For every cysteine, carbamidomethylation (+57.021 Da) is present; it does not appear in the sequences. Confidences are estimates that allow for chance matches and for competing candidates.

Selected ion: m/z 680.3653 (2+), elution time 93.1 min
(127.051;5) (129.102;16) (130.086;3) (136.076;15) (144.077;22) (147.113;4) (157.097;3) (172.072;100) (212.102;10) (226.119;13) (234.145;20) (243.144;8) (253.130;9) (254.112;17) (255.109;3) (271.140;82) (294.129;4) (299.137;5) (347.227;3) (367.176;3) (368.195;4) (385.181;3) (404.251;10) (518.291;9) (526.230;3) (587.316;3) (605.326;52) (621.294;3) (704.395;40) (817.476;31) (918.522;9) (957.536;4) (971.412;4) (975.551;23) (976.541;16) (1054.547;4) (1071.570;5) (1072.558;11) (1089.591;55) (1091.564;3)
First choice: NGVNGTLVSNGLSK - very high
PTMs: none; Molecular formula: C56H98N18O21; Source protein: Cytotoxin associated protein A (cagA, Q60FP0)
Annotation:
(127.051;5)(unknown) (129.102;16)(y1-H2O) (130.086;3)(y1-NH3) (136.076;15)(unknown) (144.077;22)(a2) (147.113;4)(y1) (157.097;3)(internal-GV) (172.072;100)(b2) (212.102;10)(unknown) (226.119;13)(unknown) (234.145;20)(y2) (243.144;8)(a3) (253.130;9)(b3-H2O) (254.112;17)(b3-NH3) (255.109;3)(unknown) (271.140;82)(b3) (294.129;4)(unknown) (299.137;5)(unknown) (347.227;3)(y3) (367.176;3)(b4-H2O) (368.195;4)(unknown) (385.181;3)(b4) (404.251;10)(y4) (518.291;9)(y5) (526.230;3)(b6-NH3) (587.316;3)(y6-H2O) (605.326;52)(y6) (621.294;3)(unknown) (704.395;40)(y7) (817.476;31)(y8) (918.522;9)(y9) (957.536;4)(y10-H2O) (971.412;4)(unknown) (975.551;23)(y10) (976.541;16)(unknown) (1054.547;4)(unknown) (1071.570;5)(y11-H2O) (1072.558;11)(y11-NH3) (1089.591;55)(y11) (1091.564;3)(unknown)

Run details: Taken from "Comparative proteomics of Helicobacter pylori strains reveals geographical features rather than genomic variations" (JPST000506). Sample conditions: organism: Helicobacter pylori. The proteins had been digested by trypsin.